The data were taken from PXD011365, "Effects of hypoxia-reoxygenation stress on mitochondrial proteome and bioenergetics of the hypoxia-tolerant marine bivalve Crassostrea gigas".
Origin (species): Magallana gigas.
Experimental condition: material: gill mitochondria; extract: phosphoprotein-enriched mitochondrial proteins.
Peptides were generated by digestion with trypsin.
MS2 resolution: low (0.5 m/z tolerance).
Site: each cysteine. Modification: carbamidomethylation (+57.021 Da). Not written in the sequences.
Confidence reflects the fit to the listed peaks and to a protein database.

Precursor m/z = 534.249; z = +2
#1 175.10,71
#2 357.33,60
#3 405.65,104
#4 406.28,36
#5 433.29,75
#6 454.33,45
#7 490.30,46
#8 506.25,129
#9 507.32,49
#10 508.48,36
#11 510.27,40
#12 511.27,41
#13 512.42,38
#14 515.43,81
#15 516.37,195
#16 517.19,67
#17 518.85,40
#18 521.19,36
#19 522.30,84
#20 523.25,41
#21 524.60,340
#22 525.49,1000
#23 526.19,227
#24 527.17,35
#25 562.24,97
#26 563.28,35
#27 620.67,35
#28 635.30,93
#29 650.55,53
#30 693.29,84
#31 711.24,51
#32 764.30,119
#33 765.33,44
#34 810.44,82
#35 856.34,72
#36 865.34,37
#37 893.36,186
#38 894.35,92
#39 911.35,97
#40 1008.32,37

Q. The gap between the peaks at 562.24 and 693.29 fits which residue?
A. The spacing comes out at 131.05. That corresponds to methionine (M), residue mass 131.04.

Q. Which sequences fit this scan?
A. RFEEMAER - almost certain, 99%

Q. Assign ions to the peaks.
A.
m/z 175.10: y1
m/z 506.25: y4
m/z 635.30: y5
m/z 911.35: y7
m/z 433.29: b3
m/z 562.24: b4
m/z 693.29: b5
m/z 893.36: b7
m/z 865.34: a7
m/z 764.30: y6 or b6
m/z 525.49: precursor-H2O^2+
m/z 526.19: precursor-NH3^2+
m/z 507.32: y4 iso1
m/z 563.28: b4 iso1

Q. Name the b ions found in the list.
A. b3, b4, b5 and b7.

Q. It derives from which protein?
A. High mobility group protein DSP1 (CGI_10023724, K1RFU8), residues 58 to 65 (shared; other genes: 5).

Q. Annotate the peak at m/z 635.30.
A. It is y5 at m/z 635.30: the last 5 residues (EMAER), charge 1+.